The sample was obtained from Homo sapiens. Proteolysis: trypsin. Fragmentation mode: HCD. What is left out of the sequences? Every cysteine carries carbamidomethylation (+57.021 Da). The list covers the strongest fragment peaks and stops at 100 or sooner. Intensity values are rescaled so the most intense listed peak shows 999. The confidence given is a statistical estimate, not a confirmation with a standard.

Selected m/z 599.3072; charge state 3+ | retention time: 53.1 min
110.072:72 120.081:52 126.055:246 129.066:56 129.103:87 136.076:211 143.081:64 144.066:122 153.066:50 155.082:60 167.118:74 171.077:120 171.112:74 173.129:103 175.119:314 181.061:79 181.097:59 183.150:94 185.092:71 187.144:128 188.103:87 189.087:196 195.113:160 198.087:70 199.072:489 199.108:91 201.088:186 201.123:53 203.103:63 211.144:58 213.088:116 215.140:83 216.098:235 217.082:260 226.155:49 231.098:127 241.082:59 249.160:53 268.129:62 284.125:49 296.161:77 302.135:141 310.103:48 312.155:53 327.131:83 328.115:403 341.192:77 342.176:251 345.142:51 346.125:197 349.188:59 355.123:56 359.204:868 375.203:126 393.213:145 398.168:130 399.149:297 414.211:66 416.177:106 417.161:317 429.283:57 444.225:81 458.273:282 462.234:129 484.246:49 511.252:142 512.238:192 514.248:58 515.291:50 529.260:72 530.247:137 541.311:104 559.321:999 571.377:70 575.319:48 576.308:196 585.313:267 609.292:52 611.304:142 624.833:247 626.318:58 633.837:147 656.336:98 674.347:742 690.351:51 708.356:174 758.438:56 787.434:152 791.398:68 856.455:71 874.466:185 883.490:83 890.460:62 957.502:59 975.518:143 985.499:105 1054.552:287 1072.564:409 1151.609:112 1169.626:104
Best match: N[Deamidated]TEALPPPTSLDTVPSR
Est. probability: 70%
Not ruled out: NTEALPPPTSLDTVPSR at M+1 (25%)
Measured neutral mass: 1794.900 Da
Marked peaks (top candidate): 175.119 = y1+; 359.204 = y3+; 458.273 = y4+; 559.321 = y5+; 674.347 = y6+; 787.434 = y7+; 874.466 = y8+; 975.518 = y9+; 1072.564 = y10+; 1169.626 = y11+; 585.313 = y11++; 633.837 = y12++; 217.082 = b2+; 346.125 = b3+; 417.161 = b4+; 530.247 = b5+; 341.192 = y3-H2O+; 342.176 = y3-NH3+; 541.311 = y5-H2O+; 656.336 = y6-H2O+; 856.455 = y8-H2O+; 957.502 = y9-H2O+; 1054.552 = y10-H2O+; 1151.609 = y11-H2O+; 576.308 = y11-H2O++; 624.833 = y12-H2O++; 199.072 = b2-H2O+; 328.115 = b3-H2O+; 399.149 = b4-H2O+; 512.238 = b5-H2O+; 609.292 = b6-H2O+; 189.087 = a2+; 167.118 = PP-CO internal; 171.112 = PT-CO internal; 173.129 = SL-CO internal; 181.097 = PT-H2O internal; 183.150 = LP-CO internal; 185.092 = PS internal; 195.113 = PP internal; 199.108 = PT internal; 201.088 = EA internal; 201.123 = SL internal; 203.103 = TE-CO internal; 211.144 = LP internal; 213.088 = TE-H2O internal; 231.098 = TE internal; 284.125 = TEA-H2O internal; 296.161 = PPT internal; 302.135 = TEA internal; 393.213 = PPPT internal; 514.248 = PTSLD internal; 611.304 = PPTSLD internal